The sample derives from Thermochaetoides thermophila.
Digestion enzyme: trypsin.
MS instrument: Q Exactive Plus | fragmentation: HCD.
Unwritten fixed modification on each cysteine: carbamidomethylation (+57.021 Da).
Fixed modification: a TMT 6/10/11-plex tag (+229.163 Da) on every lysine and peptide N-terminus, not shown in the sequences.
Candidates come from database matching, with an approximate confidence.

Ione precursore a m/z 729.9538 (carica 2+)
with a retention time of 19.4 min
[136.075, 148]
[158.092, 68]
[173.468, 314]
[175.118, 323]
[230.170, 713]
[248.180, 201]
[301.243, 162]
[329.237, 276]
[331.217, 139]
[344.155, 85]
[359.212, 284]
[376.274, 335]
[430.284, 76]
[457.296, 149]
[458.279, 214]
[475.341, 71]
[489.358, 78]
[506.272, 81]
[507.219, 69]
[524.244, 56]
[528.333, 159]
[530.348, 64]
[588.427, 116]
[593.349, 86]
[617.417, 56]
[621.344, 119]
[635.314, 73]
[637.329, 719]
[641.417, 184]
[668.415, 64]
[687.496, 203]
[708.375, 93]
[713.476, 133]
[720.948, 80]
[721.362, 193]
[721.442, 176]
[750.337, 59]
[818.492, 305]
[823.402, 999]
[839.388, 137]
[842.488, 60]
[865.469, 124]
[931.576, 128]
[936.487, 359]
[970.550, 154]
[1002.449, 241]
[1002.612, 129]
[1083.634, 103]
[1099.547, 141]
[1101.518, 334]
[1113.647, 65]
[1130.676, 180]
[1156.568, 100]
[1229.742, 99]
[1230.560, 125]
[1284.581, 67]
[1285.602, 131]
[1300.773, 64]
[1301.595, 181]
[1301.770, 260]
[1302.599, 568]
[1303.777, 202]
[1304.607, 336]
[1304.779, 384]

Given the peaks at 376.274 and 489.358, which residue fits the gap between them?
Between the peaks lies a gap of 113.084, matching leucine or isoleucine (L/I), for which the residue mass is 113.084.

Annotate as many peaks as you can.
230.170 (tag ion), 376.274 (y1), 818.492 (y5), 329.237 (b1), 641.417 (b4), 1130.676 (y8), 721.442 (p-NH3++), 301.243 (a1), 528.333 (b3), 970.550 (b7), 457.296 (b2), 1002.612 (y7), 931.576 (y6), 1083.634 (b8), 720.948 (p-H2O++), 489.358 (y2), 1113.647 (y8-NH3), 842.488 (b6), 617.417 (y3)

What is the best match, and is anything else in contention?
{"VQAISNQLK": "near certain, 99%"}
Probably mixed in: EVYSDLYGER, 2+, precursor 730.37. Ions: 175.118 (y1), 458.279 (b2), 524.244 (y4), 621.344 (b3), 637.329 (y5), 708.375 (b4), 823.402 (b5), 839.388 (y7), 936.487 (b6), 1002.449 (y8), 1099.547 (b7), 1101.518 (y9), 1156.568 (b8)